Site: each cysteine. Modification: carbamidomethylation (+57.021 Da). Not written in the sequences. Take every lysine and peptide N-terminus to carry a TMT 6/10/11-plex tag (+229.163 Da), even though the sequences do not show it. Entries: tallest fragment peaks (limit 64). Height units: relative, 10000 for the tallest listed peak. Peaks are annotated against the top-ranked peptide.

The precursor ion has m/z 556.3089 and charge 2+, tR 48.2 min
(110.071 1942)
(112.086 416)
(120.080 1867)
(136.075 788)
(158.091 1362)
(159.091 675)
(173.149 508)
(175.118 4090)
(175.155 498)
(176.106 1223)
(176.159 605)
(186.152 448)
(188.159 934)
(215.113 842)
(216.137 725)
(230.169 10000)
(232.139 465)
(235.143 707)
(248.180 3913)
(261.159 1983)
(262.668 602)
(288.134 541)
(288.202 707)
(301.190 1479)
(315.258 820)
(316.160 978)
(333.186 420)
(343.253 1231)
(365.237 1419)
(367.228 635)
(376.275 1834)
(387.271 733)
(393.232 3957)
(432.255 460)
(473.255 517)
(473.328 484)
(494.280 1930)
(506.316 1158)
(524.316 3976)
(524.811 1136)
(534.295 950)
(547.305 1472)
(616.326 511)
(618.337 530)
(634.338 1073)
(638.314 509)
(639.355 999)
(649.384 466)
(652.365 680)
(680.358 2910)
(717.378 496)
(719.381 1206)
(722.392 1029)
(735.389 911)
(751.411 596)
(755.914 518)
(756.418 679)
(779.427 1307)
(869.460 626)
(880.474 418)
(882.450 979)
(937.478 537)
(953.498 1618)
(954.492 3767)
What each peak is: y1 +R = 175.118; y2 +G = 232.139; y3 +T = 333.186; y4 +V = 432.255; y5 +W = 618.337; y6 +T = 719.381; b1 +Y = 393.232; b2 +T = 494.280; b3 +W = 680.358; b4 +V = 779.427; b5 +T = 880.474; y1-17 = 158.091; y2-17 = 215.113; y3-17 = 316.160; a1 = 365.237; a3 = 652.365; prec-18(2+) = 547.305; immonium R-17 = 112.086; immonium Y = 136.075; immonium W = 159.091; cleaved tag = 230.169
Suggested sequence: YTWVTGR
Assignment confidence: very strong
Mods: only the fixed ones; Molecular formula: C49[13C]4H79N12[15N]O13; Theoretical neutral mass: 1110.6025 Da; Precursor mass error: +0.7 ppm; Explained intensity: 43%; Backbone bonds with an ion: 6 of 6; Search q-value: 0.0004; Observed mass: 1110.603 Da; Order not fixed by the main ion series: none

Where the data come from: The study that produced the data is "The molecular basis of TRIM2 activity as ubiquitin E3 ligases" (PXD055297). The study's record names Homo sapiens and Mus musculus. Recorded for this sample: method: TMT isobaric labelling, high pH reversed-phase fractionation, nanoLC-MS/MS DDA; fraction: fraction 3. Proteins were cut into peptides with trypsin. MS/MS fragmentation: HCD.